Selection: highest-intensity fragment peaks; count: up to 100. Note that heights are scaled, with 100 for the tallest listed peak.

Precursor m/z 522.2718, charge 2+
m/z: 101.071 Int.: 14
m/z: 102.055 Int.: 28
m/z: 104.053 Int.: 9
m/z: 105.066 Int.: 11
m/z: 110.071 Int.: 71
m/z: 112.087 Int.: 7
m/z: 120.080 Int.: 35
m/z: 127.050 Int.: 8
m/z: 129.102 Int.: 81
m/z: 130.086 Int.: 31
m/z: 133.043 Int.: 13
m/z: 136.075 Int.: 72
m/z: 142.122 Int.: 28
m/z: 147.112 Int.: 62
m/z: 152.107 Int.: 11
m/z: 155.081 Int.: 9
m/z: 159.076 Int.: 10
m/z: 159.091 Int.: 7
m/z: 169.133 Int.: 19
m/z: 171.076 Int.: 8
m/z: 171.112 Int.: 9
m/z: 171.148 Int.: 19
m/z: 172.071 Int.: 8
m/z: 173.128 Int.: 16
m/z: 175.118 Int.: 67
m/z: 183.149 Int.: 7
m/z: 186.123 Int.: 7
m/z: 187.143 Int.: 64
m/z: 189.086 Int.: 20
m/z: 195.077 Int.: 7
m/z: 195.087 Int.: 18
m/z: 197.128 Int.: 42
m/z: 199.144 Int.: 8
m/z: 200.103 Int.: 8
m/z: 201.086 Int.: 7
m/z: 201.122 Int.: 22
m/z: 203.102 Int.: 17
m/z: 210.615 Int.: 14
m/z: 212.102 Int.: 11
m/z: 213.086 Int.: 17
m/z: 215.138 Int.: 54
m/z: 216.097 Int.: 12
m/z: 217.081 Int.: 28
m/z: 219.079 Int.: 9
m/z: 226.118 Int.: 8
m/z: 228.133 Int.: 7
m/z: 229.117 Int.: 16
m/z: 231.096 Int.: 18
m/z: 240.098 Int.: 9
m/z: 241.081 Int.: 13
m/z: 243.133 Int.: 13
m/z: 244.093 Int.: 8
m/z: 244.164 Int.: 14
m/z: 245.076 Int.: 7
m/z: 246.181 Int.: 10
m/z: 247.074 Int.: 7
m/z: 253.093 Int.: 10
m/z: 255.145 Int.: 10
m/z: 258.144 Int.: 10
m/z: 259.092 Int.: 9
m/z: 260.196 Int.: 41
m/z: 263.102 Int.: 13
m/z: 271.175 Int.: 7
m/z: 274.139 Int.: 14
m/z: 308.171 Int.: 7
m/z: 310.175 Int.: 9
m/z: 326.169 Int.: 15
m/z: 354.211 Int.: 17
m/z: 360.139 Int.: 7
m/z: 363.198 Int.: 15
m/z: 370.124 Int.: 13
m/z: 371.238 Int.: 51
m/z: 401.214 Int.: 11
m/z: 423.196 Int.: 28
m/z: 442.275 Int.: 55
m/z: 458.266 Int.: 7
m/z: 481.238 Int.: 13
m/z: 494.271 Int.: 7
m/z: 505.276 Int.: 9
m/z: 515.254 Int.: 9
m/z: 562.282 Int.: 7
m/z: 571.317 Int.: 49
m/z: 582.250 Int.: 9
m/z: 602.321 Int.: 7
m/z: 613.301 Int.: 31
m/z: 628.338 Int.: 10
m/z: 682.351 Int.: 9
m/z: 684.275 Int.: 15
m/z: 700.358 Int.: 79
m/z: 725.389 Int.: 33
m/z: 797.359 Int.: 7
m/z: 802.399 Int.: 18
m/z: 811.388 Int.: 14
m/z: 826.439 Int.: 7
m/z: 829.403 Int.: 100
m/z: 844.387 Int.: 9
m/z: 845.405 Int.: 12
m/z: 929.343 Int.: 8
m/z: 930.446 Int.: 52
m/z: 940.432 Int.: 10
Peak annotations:
* 102.06 = imm(E)
* 112.09 = imm(R-NH3)
* 175.12 = y1
* 187.14 = a2
* 197.13 = b2-H2O
* 215.14 = b2
* 326.17 = b3-H2O
* 354.21 = y3-NH3
* 360.14 = TEE internal
* 371.24 = y3
* 442.28 = y4
* 571.32 = y5
* 682.35 = y6-H2O
* 700.36 = y6
* 811.39 = y7-H2O
* 829.40 = y7
* 930.45 = y8
Proposed sequence: LTEEEAPVR
Match probability: 0.99
Close rivals: none found
Modifications: none
Theoretical neutral mass: 1042.5295 Da
Precursor error: -0.4 ppm
Explained intensity: 35%
Bonds covered: 7 of 8
Protein match: Sorting nexin-5-like (LOC116303291, A0A6P8IP58)
Measured neutral mass: 1042.529 Da
Termini: one end was not made by the enzyme

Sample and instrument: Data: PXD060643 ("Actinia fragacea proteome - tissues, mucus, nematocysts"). Species of origin: Actinia fragacea. Experimental condition: extract: SDT buffer protein extract, trypsin digest. Proteolysis: trypsin. How were the spectra acquired? On Q Exactive HF, using HCD.